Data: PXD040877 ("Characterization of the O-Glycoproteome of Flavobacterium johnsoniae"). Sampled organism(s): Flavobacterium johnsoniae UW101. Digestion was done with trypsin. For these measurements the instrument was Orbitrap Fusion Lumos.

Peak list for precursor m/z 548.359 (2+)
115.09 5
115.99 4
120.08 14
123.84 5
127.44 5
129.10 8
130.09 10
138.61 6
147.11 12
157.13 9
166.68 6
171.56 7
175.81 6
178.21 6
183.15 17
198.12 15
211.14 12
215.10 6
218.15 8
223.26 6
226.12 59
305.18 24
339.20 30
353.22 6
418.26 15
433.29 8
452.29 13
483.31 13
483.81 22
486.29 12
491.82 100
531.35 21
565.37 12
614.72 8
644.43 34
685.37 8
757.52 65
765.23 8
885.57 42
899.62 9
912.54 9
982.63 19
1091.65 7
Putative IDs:
1. IPQIIIISAK	99%
Modifications: none
Molecular formula: C52H94N12O13
Species: Flavobacterium johnsoniae
Measured neutral mass: 1094.703 Da
Residues whose order the peaks leave open: none
Peaks accounted for:
129.10,y1-H2O
130.09,y1-NH3
147.11,y1
183.15,a2
198.12,internal PQ-CO
211.14,b2
218.15,y2
226.12,internal PQ
305.18,y3
339.20,b3
418.26,y4
452.29,b4
483.31,y9-NH3²⁺
491.82,y9²⁺
531.35,y5
565.37,b5
644.43,y6
757.52,y7
885.57,y8
982.63,y9